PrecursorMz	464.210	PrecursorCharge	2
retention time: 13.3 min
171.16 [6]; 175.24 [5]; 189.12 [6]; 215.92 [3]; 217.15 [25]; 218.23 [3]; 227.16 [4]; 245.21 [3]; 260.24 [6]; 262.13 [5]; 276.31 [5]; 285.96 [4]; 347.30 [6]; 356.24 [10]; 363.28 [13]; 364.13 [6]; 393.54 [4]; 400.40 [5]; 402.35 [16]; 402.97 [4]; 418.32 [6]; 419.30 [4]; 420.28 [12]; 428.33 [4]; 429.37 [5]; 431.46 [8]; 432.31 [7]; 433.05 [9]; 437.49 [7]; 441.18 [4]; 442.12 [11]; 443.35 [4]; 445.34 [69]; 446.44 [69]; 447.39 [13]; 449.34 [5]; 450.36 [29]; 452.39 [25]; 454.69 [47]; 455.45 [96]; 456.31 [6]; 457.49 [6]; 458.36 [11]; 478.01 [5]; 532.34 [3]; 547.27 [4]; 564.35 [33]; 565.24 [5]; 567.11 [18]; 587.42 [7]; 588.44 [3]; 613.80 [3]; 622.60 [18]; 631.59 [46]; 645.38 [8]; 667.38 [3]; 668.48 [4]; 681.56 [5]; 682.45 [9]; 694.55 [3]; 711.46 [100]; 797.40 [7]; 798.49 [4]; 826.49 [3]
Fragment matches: y(1) (175.24), y(2) (276.31), y(3) (363.28), y(4) (450.36), y(5) (564.35), y(6) (711.46), y(6)^2 (356.24), y(7) (826.49), b(2) (217.15), a(2) (189.12), prec-H2O^2 (455.45)
Peptide candidates:
1. TDFNSSTR [very strong, 99%]
PTMs: none; Molecular formula: C37H58N12O16; Bond coverage: 7 of 7; Observed mass: 926.405 Da; Order taken from the database: none

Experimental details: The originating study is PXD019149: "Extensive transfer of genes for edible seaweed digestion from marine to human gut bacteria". The sample is from Bacteroides thetaiotaomicron. Recorded for this sample: strain: 3731. The proteins had been digested by trypsin. For these measurements the instrument was LTQ Orbitrap Classic and fragmentation was done by CID. Fragment m/z values are accurate only to about 0.5.